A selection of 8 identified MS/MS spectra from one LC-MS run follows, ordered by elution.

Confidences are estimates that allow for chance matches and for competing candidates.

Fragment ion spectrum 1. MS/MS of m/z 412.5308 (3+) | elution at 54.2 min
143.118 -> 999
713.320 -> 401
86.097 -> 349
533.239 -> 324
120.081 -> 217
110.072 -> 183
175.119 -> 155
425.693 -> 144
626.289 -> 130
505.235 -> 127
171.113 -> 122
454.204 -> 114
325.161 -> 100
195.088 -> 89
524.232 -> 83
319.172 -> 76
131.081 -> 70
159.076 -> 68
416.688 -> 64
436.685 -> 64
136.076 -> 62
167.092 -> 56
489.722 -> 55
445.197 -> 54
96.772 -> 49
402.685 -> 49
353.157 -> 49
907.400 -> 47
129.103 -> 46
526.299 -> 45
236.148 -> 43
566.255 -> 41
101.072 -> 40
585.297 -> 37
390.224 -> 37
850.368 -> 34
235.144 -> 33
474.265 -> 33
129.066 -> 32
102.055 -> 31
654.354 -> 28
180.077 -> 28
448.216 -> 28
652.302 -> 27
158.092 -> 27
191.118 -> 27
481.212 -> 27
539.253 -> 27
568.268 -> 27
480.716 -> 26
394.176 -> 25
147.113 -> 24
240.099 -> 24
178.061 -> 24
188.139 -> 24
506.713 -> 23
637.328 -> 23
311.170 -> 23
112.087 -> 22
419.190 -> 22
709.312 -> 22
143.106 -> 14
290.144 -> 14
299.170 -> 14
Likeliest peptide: GISAGHSSNSYR
Confidence: 0.99
Alternatives: none close
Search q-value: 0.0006
Stretches of unproven order: G1-I2, N9-Y11
Annotation: 175.12 (y1); 539.25 (y4); 626.29 (y5); 713.32 (y6); 425.69 (y7++); 907.40 (y8); 454.20 (y8++); 489.72 (y9++); 533.24 (y10++); 171.11 (b2); 158.09 (y1-NH3); 416.69 (y7-H2O++); 445.20 (y8-H2O++); 480.72 (y9-H2O++); 481.21 (y9-NH3++); 524.23 (y10-H2O++); 311.17 (b4-H2O); 143.12 (a2); 101.07 (internal-AG-CO); 129.07 (internal-AG); 131.08 (internal-SA-CO); 159.08 (internal-SA); 167.09 (internal-GH-CO); 195.09 (internal-GH); 353.16 (internal-SAGH); 86.10 (imm(L/I)); 110.07 (imm(H)); 112.09 (imm(R-NH3)); 136.08 (imm(Y))

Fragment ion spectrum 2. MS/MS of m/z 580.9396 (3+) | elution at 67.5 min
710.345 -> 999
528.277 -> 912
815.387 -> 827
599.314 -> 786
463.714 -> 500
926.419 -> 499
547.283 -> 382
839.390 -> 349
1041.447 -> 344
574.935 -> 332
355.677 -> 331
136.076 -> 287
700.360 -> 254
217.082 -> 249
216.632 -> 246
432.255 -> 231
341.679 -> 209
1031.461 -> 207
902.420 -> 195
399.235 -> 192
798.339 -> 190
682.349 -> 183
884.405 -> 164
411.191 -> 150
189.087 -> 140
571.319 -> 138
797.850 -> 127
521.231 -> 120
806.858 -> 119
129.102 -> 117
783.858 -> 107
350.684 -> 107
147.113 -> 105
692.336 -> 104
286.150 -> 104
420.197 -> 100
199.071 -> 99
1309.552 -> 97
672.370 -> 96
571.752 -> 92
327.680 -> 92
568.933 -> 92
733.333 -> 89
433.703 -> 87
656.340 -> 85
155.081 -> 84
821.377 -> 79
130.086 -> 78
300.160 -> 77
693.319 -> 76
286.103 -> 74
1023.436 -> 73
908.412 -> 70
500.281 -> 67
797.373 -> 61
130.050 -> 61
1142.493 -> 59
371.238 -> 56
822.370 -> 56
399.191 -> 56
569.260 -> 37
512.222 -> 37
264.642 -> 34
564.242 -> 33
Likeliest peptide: RELEATDSEYDREK
Confidence: 0.99
Alternatives: none close
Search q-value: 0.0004
Stretches of unproven order: R1-E2
Annotation: 147.11 (y1); 432.26 (y3); 216.63 (y3++); 547.28 (y4); 710.35 (y5); 355.68 (y5++); 839.39 (y6); 420.20 (y6++); 926.42 (y7); 463.71 (y7++); 1041.45 (y8); 521.23 (y8++); 1142.49 (y9); 571.75 (y9++); 286.15 (b2); 399.24 (b3); 528.28 (b4); 264.64 (b4++); 599.31 (b5); 300.16 (b5++); 700.36 (b6); 350.68 (b6++); 815.39 (b7); 902.42 (b8); 1031.46 (b9); 1309.55 (b11); 733.33 (b12++); 797.85 (b13++); 129.10 (y1-H2O); 130.09 (y1-NH3); 692.34 (y5-H2O); 693.32 (y5-NH3); 821.38 (y6-H2O); 411.19 (y6-H2O++); 908.41 (y7-H2O); 1023.44 (y8-H2O); 512.22 (y8-H2O++); 682.35 (b6-H2O); 341.68 (b6-H2O++); 797.37 (b7-H2O); 399.19 (b7-H2O++); 884.41 (b8-H2O); 371.24 (a3); 500.28 (a4); 571.32 (a5); 672.37 (a6); 574.94 (precursor-H2O+++); 189.09 (internal-TD-CO); 199.07 (internal-TD-H2O); 217.08 (internal-TD); 564.24 (internal-EYDR); 136.08 (imm(Y))

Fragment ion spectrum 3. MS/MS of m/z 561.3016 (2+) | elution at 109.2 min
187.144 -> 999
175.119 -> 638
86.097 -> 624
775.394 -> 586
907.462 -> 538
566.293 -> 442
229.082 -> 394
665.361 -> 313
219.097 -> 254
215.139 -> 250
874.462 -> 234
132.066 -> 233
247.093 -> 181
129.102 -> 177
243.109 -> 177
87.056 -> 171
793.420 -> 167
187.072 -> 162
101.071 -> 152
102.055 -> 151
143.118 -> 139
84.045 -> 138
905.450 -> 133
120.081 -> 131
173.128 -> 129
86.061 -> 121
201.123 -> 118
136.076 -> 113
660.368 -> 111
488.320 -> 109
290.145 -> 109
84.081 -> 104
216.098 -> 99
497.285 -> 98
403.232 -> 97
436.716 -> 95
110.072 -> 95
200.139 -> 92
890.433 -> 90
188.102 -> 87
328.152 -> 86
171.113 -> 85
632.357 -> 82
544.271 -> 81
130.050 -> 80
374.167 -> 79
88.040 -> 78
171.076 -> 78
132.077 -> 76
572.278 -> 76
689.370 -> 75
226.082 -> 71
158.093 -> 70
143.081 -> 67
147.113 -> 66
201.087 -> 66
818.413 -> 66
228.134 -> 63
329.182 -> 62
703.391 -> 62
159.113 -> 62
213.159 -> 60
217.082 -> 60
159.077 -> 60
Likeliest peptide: TLNQVYIDR
Confidence: 0.99
Alternatives: none close
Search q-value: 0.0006
Stretches of unproven order: T1-L2
Annotation: 175.12 (y1); 290.15 (y2); 403.23 (y3); 566.29 (y4); 665.36 (y5); 793.42 (y6); 907.46 (y7); 215.14 (b2); 329.18 (b3); 158.09 (y1-NH3); 890.43 (y7-NH3); 187.14 (a2); 200.14 (internal-LN-CO); 228.13 (internal-LN); 243.11 (internal-NQ); 84.05 (imm(Q-NH3)); 86.10 (imm(L/I)); 87.06 (imm(N)); 88.04 (imm(D)); 101.07 (imm(Q)); 136.08 (imm(Y))

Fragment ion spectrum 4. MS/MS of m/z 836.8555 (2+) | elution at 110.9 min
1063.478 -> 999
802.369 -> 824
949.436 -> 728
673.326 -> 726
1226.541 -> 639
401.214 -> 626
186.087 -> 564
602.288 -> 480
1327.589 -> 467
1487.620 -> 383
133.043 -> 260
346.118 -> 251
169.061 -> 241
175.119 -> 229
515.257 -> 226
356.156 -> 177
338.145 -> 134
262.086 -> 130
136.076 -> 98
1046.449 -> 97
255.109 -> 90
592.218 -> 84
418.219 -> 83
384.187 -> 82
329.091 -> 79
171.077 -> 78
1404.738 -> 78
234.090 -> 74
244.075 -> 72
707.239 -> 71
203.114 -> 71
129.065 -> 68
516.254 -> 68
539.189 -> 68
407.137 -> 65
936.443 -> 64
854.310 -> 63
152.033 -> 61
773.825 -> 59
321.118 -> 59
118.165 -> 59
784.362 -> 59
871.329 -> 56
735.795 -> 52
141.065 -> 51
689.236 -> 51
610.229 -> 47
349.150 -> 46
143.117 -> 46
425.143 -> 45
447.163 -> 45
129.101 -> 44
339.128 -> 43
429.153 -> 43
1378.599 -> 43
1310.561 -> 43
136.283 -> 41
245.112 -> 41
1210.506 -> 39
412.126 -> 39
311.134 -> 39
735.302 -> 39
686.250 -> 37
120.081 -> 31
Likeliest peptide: GQC[Carbamidomethyl]TYNFEASNPER
Confidence: 0.99
Alternatives: none close
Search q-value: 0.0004
Stretches of unproven order: G1-Q2, P12-E13
Annotation: 175.12 (y1); 401.21 (y3); 515.26 (y4); 602.29 (y5); 673.33 (y6); 802.37 (y7); 949.44 (y8); 1063.48 (y9); 1226.54 (y10); 1327.59 (y11); 1487.62 (y12); 186.09 (b2); 346.12 (b3); 447.16 (b4); 610.23 (b5); 384.19 (y3-NH3); 784.36 (y7-H2O); 1046.45 (y9-NH3); 1310.56 (y11-NH3); 735.30 (y12-H2O++); 735.80 (y12-NH3++); 169.06 (b2-NH3); 329.09 (b3-NH3); 429.15 (b4-H2O); 592.22 (b5-H2O); 707.24 (b6-NH3); 854.31 (b7-NH3); 234.09 (internal-C[Carbamidomethyl]T-CO); 244.08 (internal-C[Carbamidomethyl]T-H2O); 262.09 (internal-C[Carbamidomethyl]T); 539.19 (internal-C[Carbamidomethyl]TYN); 120.08 (imm(F)); 133.04 (imm(C(cam))); 136.08 (imm(Y))

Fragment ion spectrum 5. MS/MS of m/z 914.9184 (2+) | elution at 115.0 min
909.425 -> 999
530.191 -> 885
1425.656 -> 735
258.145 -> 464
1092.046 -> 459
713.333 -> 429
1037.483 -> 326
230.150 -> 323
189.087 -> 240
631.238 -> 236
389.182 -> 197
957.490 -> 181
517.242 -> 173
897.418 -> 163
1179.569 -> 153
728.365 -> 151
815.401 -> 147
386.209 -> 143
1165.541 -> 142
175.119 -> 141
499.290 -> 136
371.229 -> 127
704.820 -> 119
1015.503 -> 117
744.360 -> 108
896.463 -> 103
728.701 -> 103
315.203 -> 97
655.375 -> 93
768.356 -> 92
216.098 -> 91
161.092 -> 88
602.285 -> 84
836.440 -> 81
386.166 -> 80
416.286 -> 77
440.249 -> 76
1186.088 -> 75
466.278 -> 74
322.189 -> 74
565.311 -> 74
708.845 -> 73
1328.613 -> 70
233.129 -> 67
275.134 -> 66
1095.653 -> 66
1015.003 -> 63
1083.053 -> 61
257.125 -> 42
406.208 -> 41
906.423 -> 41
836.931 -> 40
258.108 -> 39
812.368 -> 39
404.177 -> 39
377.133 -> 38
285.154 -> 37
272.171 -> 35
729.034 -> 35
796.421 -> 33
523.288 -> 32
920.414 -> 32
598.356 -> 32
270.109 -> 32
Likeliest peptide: TSSQPYQQPSC[Carbamidomethyl]GSVFR
Confidence: 0.99
Alternatives: none close
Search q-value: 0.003
Stretches of unproven order: T1-S2, S3-Q4, S10-C11, G12-V14
Annotation: 175.12 (y1); 322.19 (y2); 565.31 (y5); 812.37 (y7); 909.43 (y8); 1037.48 (y9); 1165.54 (y10); 1328.61 (y11); 1425.66 (y12); 713.33 (y12++); 189.09 (b2); 404.18 (b4); 920.41 (b8); 704.82 (y12-NH3++); 768.36 (y13-H2O++); 258.11 (b3-H2O); 386.17 (b4-H2O); 161.09 (a2); 389.18 (internal-QPY); 517.24 (internal-QPYQ)

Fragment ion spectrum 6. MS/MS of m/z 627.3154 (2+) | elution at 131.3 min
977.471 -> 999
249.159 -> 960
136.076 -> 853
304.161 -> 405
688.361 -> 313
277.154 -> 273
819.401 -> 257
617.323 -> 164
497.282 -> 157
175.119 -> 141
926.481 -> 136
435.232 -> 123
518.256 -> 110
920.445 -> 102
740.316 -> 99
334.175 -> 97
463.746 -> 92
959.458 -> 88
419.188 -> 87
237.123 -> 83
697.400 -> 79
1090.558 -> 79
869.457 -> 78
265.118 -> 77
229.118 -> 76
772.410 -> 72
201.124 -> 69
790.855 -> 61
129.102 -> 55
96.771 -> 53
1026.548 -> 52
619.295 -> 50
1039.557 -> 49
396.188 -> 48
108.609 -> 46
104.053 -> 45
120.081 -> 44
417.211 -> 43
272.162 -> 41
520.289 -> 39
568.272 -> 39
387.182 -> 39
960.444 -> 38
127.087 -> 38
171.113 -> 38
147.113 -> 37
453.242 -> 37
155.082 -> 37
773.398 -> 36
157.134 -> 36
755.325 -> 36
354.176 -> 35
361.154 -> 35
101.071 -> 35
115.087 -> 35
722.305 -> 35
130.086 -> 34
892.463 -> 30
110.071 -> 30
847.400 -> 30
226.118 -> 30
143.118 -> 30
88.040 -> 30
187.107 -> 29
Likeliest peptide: YLGTMAVVDER
Confidence: 0.99
Alternatives: none close
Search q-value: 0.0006
Stretches of unproven order: none
Annotation: 175.12 (y1); 304.16 (y2); 419.19 (y3); 518.26 (y4); 617.32 (y5); 688.36 (y6); 819.40 (y7); 920.45 (y8); 977.47 (y9); 1090.56 (y10); 277.15 (b2); 334.18 (b3); 959.46 (y9-H2O); 960.44 (y9-NH3); 417.21 (b4-H2O); 619.30 (b6-H2O); 249.16 (a2); 143.12 (internal-LG-CO); 171.11 (internal-LG); 272.16 (internal-LGT); 361.15 (internal-GTMA); 88.04 (imm(D)); 104.05 (imm(M)); 136.08 (imm(Y))

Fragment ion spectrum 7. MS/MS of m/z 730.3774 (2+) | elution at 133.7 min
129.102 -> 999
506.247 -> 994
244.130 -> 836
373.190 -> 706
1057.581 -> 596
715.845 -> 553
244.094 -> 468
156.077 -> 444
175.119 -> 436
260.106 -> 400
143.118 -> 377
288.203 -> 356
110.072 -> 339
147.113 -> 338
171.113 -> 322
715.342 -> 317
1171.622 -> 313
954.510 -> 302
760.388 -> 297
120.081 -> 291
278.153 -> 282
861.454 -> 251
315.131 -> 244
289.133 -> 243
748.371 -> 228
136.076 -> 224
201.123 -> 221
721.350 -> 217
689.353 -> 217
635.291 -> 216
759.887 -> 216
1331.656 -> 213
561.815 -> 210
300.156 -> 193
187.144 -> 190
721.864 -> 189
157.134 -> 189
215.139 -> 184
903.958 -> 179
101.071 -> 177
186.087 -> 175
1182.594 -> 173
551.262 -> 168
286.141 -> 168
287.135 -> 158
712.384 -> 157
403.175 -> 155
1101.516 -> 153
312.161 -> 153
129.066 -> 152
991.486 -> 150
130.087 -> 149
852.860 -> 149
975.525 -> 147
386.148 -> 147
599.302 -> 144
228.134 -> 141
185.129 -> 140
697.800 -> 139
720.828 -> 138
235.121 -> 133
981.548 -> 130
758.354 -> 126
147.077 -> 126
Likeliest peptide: KC[Carbamidomethyl]NPVLLEPMMK
Confidence: 0.99
Alternatives: none close
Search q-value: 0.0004
Stretches of unproven order: P4-V5, P9-M10
Annotation: 147.11 (y1); 278.15 (y2); 506.25 (y4); 635.29 (y5); 748.37 (y6); 861.45 (y7); 1057.58 (y9); 1171.62 (y10); 1331.66 (y11); 289.13 (b2); 403.18 (b3); 599.30 (b5); 712.38 (b6); 954.51 (b8); 1182.59 (b10); 129.10 (y1-H2O); 130.09 (y1-NH3); 386.15 (b3-NH3); 721.86 (precursor-NH3++)

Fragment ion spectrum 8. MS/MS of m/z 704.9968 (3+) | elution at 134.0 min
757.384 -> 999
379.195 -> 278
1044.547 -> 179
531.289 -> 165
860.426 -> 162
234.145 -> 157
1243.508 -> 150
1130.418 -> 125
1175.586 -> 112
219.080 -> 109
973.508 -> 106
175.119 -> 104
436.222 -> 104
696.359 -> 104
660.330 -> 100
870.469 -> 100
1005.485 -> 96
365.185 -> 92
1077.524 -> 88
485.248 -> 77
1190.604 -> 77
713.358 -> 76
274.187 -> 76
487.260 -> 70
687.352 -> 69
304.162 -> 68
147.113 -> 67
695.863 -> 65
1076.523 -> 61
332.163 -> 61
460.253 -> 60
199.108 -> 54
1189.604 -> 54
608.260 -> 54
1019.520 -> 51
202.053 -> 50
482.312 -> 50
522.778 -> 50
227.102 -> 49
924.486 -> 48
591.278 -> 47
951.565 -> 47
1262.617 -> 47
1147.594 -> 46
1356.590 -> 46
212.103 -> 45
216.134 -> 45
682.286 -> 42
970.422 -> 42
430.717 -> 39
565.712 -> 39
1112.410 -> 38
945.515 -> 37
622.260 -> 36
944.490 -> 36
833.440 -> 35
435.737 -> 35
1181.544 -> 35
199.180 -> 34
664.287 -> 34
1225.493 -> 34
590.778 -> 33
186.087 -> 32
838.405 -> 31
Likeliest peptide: EMHQGVM[Oxidation]EDGLLPEAGEVR
Confidence: 0.99
Alternatives: none close
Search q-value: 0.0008
Stretches of unproven order: E1-G10, G16-E17
Annotation: 175.12 (y1); 274.19 (y2); 460.25 (y4); 531.29 (y5); 660.33 (y6); 757.38 (y7); 379.20 (y7++); 870.47 (y8); 435.74 (y8++); 1130.42 (b10); 565.71 (b10++); 1243.51 (b11); 622.26 (b11++); 1356.59 (b12); 664.29 (b6-H2O); 1112.41 (b10-H2O); 1225.49 (b11-H2O); 186.09 (internal-QG); 199.11 (internal-PE-CO); 227.10 (internal-PE)

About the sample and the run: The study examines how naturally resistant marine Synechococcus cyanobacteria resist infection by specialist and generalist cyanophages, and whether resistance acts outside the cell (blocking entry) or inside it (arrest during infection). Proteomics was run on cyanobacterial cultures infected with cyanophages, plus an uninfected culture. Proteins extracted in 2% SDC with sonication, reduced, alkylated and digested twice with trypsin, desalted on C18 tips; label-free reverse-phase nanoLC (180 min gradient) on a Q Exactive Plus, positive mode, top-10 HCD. Enzyme: trypsin. The technique used to fragment the peptides was HCD.